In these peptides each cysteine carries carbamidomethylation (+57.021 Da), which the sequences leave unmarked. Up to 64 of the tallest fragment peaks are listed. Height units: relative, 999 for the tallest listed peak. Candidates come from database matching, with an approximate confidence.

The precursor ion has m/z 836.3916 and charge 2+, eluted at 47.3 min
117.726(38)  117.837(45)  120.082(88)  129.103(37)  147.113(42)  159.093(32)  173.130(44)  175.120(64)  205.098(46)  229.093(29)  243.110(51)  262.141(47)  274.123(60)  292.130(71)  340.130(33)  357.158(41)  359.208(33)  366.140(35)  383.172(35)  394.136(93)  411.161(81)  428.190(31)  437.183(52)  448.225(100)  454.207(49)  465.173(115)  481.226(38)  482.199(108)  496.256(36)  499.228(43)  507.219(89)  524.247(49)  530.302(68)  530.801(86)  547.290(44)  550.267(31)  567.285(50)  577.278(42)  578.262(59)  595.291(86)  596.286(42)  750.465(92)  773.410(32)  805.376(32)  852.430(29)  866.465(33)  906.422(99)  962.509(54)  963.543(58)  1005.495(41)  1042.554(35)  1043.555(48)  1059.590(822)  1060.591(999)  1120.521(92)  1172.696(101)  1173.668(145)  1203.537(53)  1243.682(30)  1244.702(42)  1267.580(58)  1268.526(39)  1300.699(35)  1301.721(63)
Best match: FGSLM[+15.9949]DVTEEVWDK 45% or FGSIM[+15.9949]DVTEEVWDK 45%
The I/L forms fit the peaks equally well.
Matched peaks, taking the likeliest candidate: 120.082 imm(F); 129.103 y1-H2O; 147.113 y1; 159.093 imm(W); 205.098 b2; 262.141 y2; 274.123 b3-H2O; 292.130 b3; 448.225 y3; 547.290 y4; 805.376 y6; 906.422 y7; 1005.495 y8; 1120.521 y9

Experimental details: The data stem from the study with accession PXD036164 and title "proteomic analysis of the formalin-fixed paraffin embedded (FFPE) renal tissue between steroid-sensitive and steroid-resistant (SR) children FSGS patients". Species of origin: Homo sapiens. The peptides result from digestion with trypsin. Measured on Q Exactive HF (HCD).